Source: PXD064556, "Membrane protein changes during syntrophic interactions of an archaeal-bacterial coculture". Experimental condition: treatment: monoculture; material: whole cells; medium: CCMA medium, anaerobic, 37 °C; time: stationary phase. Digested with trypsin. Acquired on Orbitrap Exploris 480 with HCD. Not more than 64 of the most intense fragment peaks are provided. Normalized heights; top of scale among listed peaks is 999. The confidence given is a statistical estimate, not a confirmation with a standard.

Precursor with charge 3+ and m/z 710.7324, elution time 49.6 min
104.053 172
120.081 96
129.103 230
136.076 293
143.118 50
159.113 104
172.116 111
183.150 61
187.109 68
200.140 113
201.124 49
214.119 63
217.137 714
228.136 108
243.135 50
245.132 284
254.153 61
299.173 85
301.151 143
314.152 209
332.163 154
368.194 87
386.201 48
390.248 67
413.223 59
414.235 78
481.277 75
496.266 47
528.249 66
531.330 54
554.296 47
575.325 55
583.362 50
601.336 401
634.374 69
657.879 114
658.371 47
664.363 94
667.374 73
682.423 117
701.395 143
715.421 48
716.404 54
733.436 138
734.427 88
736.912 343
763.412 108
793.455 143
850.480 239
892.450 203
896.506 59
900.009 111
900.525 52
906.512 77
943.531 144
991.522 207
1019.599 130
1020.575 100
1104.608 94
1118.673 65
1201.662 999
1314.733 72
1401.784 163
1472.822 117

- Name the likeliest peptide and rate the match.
  MLSVNLASLPIVEEMISRK
Certainty: 99%

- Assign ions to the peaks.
  y10 = 1201.66, a2 = 217.14, y10(2+) = 601.34, y13(2+) = 736.91, b2 = 245.13, y15(2+) = 850.48, y1-H2O = 129.10, b3-H2O = 314.15, y8 = 991.52, y7 = 892.45, Imm-M = 104.05, y12 = 1401.78, b3 = 332.16, y17(2+) = 943.53, int SVN = 301.15, y12(2+) = 701.40, y14(2+) = 793.46, y13 = 1472.82, y11(2+) = 657.88, int NL-CO = 200.14, y16(2+) = 900.01, int NL = 228.14, y6 = 763.41, int SV-CO = 159.11, y9 = 1104.61, int NLA = 299.17, int LSVN = 414.24, y11 = 1314.73, y5 = 634.37, int SV = 187.11, y3 = 390.25, b5-NH3 = 528.25, int VN = 214.12, b4-H2O = 413.22, int LS = 201.12, b6 = 658.37, y8(2+) = 496.27

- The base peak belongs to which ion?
  Ion: y10. m/z: 1201.662. Corresponds to the last 10 residues (PIVEEMISRK), charge 1+.

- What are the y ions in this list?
  y3, y5, y6, y7, y8, y9, y10, y11, y12, y13, y14, y15, y16 and y17.

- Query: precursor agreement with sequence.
  Calculation gives m/z 710.7269, hence an error of +7.8 ppm.